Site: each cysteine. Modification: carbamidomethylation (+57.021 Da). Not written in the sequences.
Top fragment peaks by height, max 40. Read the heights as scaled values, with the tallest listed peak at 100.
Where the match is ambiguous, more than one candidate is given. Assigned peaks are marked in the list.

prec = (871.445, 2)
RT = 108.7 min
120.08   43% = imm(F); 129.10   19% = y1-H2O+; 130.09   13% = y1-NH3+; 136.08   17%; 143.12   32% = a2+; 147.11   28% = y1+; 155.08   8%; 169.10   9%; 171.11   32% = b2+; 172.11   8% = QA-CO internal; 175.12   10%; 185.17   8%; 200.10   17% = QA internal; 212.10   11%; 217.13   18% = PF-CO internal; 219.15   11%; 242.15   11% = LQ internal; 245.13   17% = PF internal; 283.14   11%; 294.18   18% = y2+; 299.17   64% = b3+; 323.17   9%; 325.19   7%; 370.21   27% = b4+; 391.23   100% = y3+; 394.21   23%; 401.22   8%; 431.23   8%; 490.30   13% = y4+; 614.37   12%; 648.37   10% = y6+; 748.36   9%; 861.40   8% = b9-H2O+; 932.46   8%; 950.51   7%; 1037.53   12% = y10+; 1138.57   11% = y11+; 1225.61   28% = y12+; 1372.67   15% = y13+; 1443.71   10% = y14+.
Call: GLQAFSTSSNTGTVPFK
Estimated confidence: confident
Mods: none
Share of listed intensity explained: 76%
Protein match: Probable replication factor C subunit 5 (F44B9.8, P34429)
Species: Caenorhabditis elegans
Measured neutral mass: 1740.875 Da

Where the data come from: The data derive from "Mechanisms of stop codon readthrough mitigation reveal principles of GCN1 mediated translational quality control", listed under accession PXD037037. Species in the dataset: Caenorhabditis elegans and Homo sapiens. Digestion was done with trypsin. Which instrument and fragmentation? Q Exactive HF and HCD.